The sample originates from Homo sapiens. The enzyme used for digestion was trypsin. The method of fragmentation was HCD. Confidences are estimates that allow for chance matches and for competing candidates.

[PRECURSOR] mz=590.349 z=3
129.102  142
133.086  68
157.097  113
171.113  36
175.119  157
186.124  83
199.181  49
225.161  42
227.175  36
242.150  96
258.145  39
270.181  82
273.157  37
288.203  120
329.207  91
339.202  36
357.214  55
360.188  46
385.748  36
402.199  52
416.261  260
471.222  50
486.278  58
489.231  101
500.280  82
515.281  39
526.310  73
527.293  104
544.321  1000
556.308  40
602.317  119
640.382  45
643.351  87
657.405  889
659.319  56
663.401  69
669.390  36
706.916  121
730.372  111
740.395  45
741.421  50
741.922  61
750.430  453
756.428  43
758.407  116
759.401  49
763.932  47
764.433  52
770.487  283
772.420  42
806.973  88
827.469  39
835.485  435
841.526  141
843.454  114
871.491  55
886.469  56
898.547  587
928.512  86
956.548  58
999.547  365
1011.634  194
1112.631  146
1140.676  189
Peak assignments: [(175.119, "y1"), (288.203, "y2"), (416.261, "y3"), (544.321, "y4"), (657.405, "y5"), (329.207, "y5 2+"), (770.487, "y6"), (385.748, "y6 2+"), (841.526, "y7"), (898.547, "y8"), (1011.634, "y9"), (1140.676, "y10"), (663.401, "y12 2+"), (706.916, "y13 2+"), (750.430, "y14 2+"), (806.973, "y15 2+"), (835.485, "y16 2+"), (157.097, "b2"), (270.181, "b3"), (357.214, "b4"), (758.407, "b8"), (871.491, "b9"), (928.512, "b10"), (999.547, "b11"), (500.280, "b11 2+"), (1112.631, "b12"), (741.421, "b15 2+"), (526.310, "y4-H2O"), (527.293, "y4-NH3"), (640.382, "y5-NH3"), (741.922, "y14-NH3 2+"), (339.202, "b4-H2O"), (740.395, "b8-H2O"), (129.102, "a2"), (171.113, "int(GI)"), (186.124, "int(GK)"), (199.181, "int(LL-CO)"), (227.175, "int(LL)"), (242.150, "int(LQ)"), (258.145, "int(KE)"), (273.157, "int(SGK)"), (360.188, "int(SSGK)"), (402.199, "int(SGKE)")]
Proposed peptide: VGISSGKEIGALLQQLR
Conf.: 99%
PTMs: none | Elemental formula: C77H137N23O24 | Matched intensity: 85% | Observed mass: 1768.025 Da | Order not shown by the fragments: G6-K7